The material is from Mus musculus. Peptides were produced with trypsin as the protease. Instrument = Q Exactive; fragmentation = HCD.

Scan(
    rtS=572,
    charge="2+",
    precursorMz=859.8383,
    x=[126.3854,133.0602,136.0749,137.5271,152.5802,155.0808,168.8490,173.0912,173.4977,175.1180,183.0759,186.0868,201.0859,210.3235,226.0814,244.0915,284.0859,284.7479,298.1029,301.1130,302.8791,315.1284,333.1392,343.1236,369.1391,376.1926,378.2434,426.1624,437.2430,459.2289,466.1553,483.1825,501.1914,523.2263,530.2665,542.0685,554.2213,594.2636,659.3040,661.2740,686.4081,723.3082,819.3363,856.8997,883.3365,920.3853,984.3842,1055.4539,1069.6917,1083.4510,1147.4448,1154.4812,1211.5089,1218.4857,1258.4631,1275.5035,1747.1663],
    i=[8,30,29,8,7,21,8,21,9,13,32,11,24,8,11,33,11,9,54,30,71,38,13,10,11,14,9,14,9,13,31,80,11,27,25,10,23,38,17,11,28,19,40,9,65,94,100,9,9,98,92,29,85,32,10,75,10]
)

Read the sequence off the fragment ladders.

The precursor appears at m/z 859.8383 with charge 2+; its neutral mass is 1717.662 Da.

y ions: C-terminus first, starting mass water plus a proton (19.018):
y1 175.1180: +156.1002 = R
y3 376.1926: +201.0746 = a gap, perhaps N + S
y4 523.2263: +147.0337 = M(+15.99)
y5 594.2636: +71.0373 = A
y6 723.3082: +129.0446 = E
y7 883.3365: +160.0283 = C(+57.02)
y8 984.3842: +101.0477 = T
y9 1147.4448: +163.0606 = Y
y10 1218.4857: +71.0409 = A
y11 1275.5035: +57.0178 = G
Delta (MH+ - last y): 443.17 = a stretch of undetermined residues

b ladder (N-terminus first), start = proton (1.007):
b2 201.0859: +200.0786 = a gap, perhaps A + E
b ion 501.1914: +300.1055 = a gap, perhaps H + Y, or N + W

Given the precursor mass, the b ion at 201.0859 and the y ion at 1275.5035 break bonds that are 243.09 apart: a gap, perhaps D + Q, or E + N, or G + W

Together the steps give (200.0786 Da)(243.09 Da)GAYTC(cam)EAM(ox)(201.0746 Da)R, with each open stretch written as its mass.

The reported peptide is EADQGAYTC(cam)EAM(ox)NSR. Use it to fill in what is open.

EA accounts for the 200.0786 gap (calc. 200.080).
DQ accounts for the 243.09 gap (calc. 243.086).
NS accounts for the 201.0746 gap (calc. 201.075).
Calculated mass 1717.667 Da; observed 1717.662 Da.

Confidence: 99%
Matched peaks: 984.3842 (y8), 1083.4510 (y9-CH4SO), 920.3853 (y8-CH4SO), 1147.4448 (y9), 1211.5089 (y11-CH4SO), 483.1825 (b5-H2O), 1275.5035 (y11), 883.3365 (y7), 298.1029 (b3-H2O), 819.3363 (y7-CH4SO), 594.2636 (y5), 315.1284 (ADQ internal), 244.0915 (DQ internal), 1218.4857 (y10), 183.0759 (b2-H2O), 301.1130 (DQG internal), 136.0749 (immonium Y), 1154.4812 (y10-CH4SO), 523.2263 (y4), 530.2665 (y5-CH4SO), 201.0859 (b2), 554.2213 (b6-H2O), 173.0912 (a2), 723.3082 (y6), 659.3040 (y6-CH4SO), 376.1926 (y3), 426.1624 (b4-H2O), 459.2289 (y4-CH4SO), 175.1180 (y1), 501.1914 (b5), 186.0868 (QG internal)